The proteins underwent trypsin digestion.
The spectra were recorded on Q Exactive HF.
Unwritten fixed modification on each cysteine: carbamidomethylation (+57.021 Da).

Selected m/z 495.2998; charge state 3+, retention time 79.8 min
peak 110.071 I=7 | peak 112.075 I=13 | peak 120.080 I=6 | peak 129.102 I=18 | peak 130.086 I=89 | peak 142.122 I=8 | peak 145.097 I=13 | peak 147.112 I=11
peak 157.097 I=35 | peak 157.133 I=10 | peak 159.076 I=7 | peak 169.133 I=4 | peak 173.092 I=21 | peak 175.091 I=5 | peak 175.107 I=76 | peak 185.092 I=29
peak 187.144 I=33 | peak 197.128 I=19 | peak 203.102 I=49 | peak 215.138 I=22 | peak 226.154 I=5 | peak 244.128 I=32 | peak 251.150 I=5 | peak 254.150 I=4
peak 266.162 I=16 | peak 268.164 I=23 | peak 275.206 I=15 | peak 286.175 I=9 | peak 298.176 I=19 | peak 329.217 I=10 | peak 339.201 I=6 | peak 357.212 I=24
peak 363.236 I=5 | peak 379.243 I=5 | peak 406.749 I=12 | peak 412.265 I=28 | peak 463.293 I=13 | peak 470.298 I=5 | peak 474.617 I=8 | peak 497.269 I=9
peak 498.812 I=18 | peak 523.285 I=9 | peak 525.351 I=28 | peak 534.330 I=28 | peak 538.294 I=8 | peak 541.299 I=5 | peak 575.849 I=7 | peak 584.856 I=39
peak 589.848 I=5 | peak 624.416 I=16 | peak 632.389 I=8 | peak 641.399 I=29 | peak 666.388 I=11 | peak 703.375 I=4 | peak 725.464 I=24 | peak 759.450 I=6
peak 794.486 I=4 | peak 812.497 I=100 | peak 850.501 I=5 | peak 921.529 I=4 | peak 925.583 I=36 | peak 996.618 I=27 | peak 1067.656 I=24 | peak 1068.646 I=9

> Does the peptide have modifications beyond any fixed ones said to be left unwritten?
No, nothing to report.

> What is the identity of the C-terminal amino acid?
K, lysine.

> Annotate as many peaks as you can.
mz,ion
147.112,y1
275.206,y2
412.265,y3
525.351,y4
624.416,y5
725.464,y6
363.236,y6 2+
812.497,y7
406.749,y7 2+
925.583,y8
463.293,y8 2+
996.618,y9
498.812,y9 2+
1067.656,y10
534.330,y10 2+
584.856,y11 2+
641.399,y12 2+
203.102,b2
129.102,y1-H2O
130.086,y1-NH3
794.486,y7-H2O
575.849,y11-H2O 2+
632.389,y12-H2O 2+
185.092,b2-H2O
298.176,b3-H2O
541.299,b6-H2O
175.107,a2
145.097,internal TA-CO
173.092,internal TA
187.144,internal TL-CO
197.128,internal TL-H2O
215.138,internal TL
244.128,internal TAA
251.150,internal LH
266.162,internal HK
268.164,internal LTA-H2O
286.175,internal LTA
357.212,internal LTAA
379.243,internal LHK
110.071,imm(H)

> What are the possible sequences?
TTLTAAISTVLHKK
Assignment confidence: 99%

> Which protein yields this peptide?
Elongation factor Tu (tuf, A0ABN3ZL50), residues 26 to 39.